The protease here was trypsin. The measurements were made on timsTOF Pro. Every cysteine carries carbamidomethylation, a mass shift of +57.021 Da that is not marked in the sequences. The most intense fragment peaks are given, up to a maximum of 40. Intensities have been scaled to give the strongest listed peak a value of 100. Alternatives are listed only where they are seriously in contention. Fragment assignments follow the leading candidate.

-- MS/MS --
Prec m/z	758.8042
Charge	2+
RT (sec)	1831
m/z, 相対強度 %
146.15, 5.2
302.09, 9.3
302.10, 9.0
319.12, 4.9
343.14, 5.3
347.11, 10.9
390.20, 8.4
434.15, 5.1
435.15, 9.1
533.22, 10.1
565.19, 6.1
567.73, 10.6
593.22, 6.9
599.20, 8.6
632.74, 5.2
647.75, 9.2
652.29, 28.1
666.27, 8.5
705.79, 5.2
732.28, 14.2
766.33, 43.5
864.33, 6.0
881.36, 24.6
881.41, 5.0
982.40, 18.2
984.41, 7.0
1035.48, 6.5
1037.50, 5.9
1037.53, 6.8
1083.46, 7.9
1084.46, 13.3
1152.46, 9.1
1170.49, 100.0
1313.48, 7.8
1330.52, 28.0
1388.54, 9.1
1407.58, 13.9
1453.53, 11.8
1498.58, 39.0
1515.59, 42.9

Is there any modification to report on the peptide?
None.

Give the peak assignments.
390.20 is y3 +QDK | 652.29 is y5 +FD | 766.33 is y6 +N | 881.36 is y7 +D | 982.40 is y8 +T | 1083.46 is y9 +T | 1170.49 is y10 +S | 1330.52 is y11 +C | 347.11 is b2 +WC | 434.15 is b3 +S | 864.33 is y7-NH3 | 533.22 is y9-H2O++ | 1152.46 is y10-H2O | 1313.48 is y11-NH3 | 319.12 is a2

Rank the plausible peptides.
WCSTTDNFDQDK [0.99]

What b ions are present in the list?
b2 and b3.

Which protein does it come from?
Matrix metalloproteinase-9 (MMP9, B5X4C7, Salmo salar), residues 314 to 325; number of other genes with the same peptide: 1.

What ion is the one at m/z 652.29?
m/z 652.29: y5, the last 5 residues (FDQDK), charge 1+.